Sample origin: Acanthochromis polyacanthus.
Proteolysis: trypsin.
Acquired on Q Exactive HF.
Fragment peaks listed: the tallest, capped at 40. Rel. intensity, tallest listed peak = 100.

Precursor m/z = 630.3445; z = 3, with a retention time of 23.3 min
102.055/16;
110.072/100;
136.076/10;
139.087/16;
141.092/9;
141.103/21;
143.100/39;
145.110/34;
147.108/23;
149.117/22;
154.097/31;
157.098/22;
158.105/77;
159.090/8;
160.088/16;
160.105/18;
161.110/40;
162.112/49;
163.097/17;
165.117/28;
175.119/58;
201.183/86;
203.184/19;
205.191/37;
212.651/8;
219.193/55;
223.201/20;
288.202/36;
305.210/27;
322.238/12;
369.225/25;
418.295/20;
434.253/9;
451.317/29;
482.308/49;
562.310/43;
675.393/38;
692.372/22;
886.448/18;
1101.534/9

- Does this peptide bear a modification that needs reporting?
  Yes, the peptide bears an iTRAQ 8-plex tag on the N-terminus.

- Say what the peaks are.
  175.119 = y1, 288.202 = y2, 692.372 = y5, 886.448 = y7, 1101.534 = y9, 434.253 = b1, 562.310 = b3, 675.393 = b4, 102.055 = imm(E), 110.072 = imm(H), 305.210 = intact tag

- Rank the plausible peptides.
  (+304.21)-EGALLNTGHFQELR
Probability correct: 99%
Not ruled out: -

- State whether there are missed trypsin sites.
  Zero.